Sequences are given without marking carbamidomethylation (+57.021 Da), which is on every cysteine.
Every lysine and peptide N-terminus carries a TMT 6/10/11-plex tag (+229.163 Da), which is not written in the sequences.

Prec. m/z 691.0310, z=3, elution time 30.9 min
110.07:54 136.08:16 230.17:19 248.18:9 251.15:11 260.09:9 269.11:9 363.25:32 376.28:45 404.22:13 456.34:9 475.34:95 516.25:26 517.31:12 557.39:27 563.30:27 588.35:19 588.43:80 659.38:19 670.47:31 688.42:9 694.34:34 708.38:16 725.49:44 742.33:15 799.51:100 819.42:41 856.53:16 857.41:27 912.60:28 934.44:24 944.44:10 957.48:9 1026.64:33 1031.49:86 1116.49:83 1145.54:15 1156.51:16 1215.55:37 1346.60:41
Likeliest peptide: AFDMYSGDVMHLVK
Confidence in the match: near certain
Could also be: n/a
Elemental formula: C88[13C]8H149N19[15N]2O25S2; Error: +1.3 ppm; Intensity explained: 57%; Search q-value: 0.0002; Source protein: Protein FAM3D (FAM3D, Q96BQ1); Species: Homo sapiens; Observed mass: 2070.071 Da; Order taken from the database: A1-D3, G7-D8
Interpreted peaks: 110.07: imm H, 136.08: imm Y, 230.17: tag ion, 251.15: internal HL, 260.09: internal SGD, 269.11: internal MH, 363.25: y4(2+), 376.28: y1, 475.34: y2, 563.30: b3, 588.43: y3, 694.34: b4, 725.49: y4, 742.33: b11(2+), 856.53: y5, 857.41: b5, 944.44: b6, 1116.49: b8, 1215.55: b9, 1346.60: b10

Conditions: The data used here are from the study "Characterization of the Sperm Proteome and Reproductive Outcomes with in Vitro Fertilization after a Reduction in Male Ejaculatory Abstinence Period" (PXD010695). organism=Homo sapiens. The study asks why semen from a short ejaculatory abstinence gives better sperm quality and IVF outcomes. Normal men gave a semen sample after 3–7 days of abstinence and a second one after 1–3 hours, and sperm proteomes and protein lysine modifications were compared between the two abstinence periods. Sample details: material: sperm from semen; clinical group: normal. The peptides come from proteins digested with trypsin. Setup: Orbitrap Fusion, HCD.